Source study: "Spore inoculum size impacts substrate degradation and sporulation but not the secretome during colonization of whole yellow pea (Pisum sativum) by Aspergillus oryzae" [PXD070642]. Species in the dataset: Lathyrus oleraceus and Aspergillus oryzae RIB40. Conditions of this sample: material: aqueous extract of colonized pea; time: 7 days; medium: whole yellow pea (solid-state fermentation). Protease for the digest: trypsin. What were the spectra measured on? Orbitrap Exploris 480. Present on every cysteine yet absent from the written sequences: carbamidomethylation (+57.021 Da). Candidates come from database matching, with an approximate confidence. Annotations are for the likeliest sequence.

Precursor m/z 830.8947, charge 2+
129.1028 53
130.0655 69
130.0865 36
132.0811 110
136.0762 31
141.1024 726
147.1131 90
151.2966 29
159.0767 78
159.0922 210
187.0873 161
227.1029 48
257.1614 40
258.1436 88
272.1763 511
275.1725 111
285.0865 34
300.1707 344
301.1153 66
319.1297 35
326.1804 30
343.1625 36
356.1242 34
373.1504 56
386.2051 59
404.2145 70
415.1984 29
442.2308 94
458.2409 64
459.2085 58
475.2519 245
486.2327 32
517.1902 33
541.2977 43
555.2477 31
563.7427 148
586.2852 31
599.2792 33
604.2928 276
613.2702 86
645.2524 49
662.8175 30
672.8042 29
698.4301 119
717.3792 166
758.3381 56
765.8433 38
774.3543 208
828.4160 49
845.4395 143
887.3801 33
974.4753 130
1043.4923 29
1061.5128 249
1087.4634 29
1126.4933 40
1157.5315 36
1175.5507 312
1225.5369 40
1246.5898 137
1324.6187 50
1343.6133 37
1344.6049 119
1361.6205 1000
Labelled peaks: 147.1131 -> y1; 275.1725 -> y2; 404.2145 -> y3; 475.2519 -> y4; 604.2928 -> y5; 717.3792 -> y6; 845.4395 -> y7; 974.4753 -> y8; 1061.5128 -> y9; 1175.5507 -> y10; 1246.5898 -> y11; 1361.6205 -> y12; 774.3543 -> y13^2; 300.1707 -> b2; 415.1984 -> b3; 486.2327 -> b4; 129.1028 -> y1-H2O; 130.0865 -> y1-NH3; 257.1614 -> y2-H2O; 258.1436 -> y2-NH3; 386.2051 -> y3-H2O; 586.2852 -> y5-H2O; 828.4160 -> y7-NH3; 1043.4923 -> y9-H2O; 1343.6133 -> y12-H2O; 1344.6049 -> y12-NH3; 672.8042 -> y12-NH3^2; 765.8433 -> y13-NH3^2; 272.1763 -> a2; 458.2409 -> a4; 301.1153 -> int. DAN; 373.1504 -> int. WDA; 442.2308 -> int. QIEA; 159.0922 -> W immonium
Assignment: LWDANSEQIEAEQK
Estimated confidence: almost certain, 99%
Modified residues: none | Theoretical neutral mass: 1659.7740 Da | Mass error: +0.5 ppm | Bonds covered: 13 of 13 | Observed mass: 1659.775 Da | Residues the ladder does not order: none